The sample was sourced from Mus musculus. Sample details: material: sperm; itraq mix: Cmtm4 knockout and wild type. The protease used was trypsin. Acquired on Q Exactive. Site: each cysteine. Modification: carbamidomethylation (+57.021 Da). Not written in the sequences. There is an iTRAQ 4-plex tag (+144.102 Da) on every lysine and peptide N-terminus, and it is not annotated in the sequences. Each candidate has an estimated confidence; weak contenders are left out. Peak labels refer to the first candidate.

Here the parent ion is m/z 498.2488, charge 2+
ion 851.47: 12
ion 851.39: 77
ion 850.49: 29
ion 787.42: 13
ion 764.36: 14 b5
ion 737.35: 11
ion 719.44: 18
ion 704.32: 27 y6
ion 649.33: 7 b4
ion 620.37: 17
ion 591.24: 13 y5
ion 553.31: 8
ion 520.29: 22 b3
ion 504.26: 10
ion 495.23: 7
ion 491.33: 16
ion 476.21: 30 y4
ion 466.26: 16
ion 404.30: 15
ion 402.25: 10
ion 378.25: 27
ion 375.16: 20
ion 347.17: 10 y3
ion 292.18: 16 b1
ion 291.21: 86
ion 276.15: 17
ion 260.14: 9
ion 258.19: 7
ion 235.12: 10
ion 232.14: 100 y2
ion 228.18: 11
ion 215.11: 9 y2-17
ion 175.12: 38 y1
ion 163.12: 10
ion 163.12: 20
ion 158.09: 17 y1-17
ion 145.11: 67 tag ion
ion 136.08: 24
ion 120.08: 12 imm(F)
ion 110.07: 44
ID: FLDEDGR
Posterior probability: 99%
Theoretical neutral mass: 994.4842 Da
Mass error: -1.1 ppm
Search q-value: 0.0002
Protein's organism: Mus musculus
Neutral mass: 994.483 Da
Order not shown by the fragments: none